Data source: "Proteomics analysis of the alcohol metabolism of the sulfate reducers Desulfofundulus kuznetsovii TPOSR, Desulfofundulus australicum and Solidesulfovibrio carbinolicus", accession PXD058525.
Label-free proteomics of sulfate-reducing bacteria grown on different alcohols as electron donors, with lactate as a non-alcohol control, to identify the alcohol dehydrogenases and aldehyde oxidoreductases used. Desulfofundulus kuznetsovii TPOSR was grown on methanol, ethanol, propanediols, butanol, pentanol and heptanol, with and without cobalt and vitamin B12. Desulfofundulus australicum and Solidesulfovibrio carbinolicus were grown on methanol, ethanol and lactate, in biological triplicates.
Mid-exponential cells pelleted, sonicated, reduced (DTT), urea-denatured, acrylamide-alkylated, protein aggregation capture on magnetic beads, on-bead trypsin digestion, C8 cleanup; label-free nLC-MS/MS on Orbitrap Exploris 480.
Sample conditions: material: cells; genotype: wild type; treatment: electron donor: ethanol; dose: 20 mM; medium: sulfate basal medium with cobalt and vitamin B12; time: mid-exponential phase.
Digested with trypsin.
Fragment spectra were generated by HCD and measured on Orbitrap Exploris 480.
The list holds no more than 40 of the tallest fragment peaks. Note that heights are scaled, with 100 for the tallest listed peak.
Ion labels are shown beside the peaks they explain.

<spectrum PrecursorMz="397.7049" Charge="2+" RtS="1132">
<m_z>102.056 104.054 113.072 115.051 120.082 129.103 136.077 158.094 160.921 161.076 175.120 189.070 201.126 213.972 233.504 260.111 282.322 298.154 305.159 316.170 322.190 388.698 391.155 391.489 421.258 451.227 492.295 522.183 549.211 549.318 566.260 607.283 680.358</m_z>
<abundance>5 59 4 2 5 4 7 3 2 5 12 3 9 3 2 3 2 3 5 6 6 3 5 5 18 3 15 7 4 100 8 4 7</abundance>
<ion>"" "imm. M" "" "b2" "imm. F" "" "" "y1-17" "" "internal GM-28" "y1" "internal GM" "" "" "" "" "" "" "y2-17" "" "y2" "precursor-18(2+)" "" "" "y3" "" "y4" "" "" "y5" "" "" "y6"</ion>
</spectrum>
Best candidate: GGMGAVFR - very high
Modified residues: none
Precursor mass error: +6.0 ppm
Intensity explained: 74%
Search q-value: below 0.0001
Neutral mass: 793.395 Da